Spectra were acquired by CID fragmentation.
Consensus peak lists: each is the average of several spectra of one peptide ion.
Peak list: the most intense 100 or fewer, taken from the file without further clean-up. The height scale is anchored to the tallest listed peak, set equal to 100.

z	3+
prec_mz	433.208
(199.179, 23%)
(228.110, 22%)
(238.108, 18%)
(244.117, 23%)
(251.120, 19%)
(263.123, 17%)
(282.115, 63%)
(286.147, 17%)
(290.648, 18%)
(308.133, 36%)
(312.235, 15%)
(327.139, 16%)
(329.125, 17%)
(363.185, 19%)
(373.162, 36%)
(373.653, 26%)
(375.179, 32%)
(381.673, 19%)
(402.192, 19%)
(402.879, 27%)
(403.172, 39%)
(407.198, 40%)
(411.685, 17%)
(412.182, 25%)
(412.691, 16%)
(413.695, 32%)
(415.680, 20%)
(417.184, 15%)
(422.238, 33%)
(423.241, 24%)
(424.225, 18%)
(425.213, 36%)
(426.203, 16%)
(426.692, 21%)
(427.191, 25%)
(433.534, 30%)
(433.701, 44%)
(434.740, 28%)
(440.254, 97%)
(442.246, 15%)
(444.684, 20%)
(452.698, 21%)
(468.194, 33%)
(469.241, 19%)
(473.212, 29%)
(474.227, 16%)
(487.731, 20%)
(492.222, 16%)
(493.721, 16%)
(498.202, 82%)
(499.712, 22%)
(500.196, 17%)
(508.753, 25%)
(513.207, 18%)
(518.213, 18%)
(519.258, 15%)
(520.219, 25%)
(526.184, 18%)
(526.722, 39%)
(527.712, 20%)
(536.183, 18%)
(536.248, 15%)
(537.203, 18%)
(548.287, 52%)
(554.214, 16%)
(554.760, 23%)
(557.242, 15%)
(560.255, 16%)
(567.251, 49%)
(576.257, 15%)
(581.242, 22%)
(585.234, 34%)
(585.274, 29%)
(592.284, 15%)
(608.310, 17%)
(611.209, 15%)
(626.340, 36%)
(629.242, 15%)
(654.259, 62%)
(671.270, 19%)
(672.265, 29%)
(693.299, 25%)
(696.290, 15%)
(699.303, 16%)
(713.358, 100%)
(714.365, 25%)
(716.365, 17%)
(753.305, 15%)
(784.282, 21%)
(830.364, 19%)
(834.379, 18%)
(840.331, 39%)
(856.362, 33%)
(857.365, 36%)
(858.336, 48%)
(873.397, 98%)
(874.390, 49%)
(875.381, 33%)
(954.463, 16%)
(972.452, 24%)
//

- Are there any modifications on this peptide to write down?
  Yes, record carbamidomethylation on C5.

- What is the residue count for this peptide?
  11 residues in total.

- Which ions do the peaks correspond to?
  440.25	y4
626.34	y5
713.36	y6
873.40	y7
972.45	y8
425.21	b4
585.23	b5
672.27	b6
858.34	b7
498.20	b8²⁺
526.72	b9²⁺
576.26	b10²⁺
422.24	y4-H2O
856.36	y7-NH3
954.46	y8-H2O
308.13	b3-H2O
407.20	b4-H2O
654.26	b6-H2O
840.33	b7-H2O
567.25	b10-H2O²⁺
557.24	a5
427.19	precursor-H2O³⁺
468.19	int. SWHG
714.37	y6 M+1
857.37	y7-NH3 M+1
874.39	y7 M+1
875.38	y7 M+2

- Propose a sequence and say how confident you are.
  HTSVC[Carbamidomethyl]SWHGVK (99%)

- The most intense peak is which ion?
  The signal at m/z 713.358 corresponds to y6, namely the last 6 residues (SWHGVK), charge 1+.

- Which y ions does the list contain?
  y4, y5, y6, y7 and y8.

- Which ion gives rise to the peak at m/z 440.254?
  m/z 440.254 is assigned as y4, that is, the last 4 residues (HGVK), charge 1+.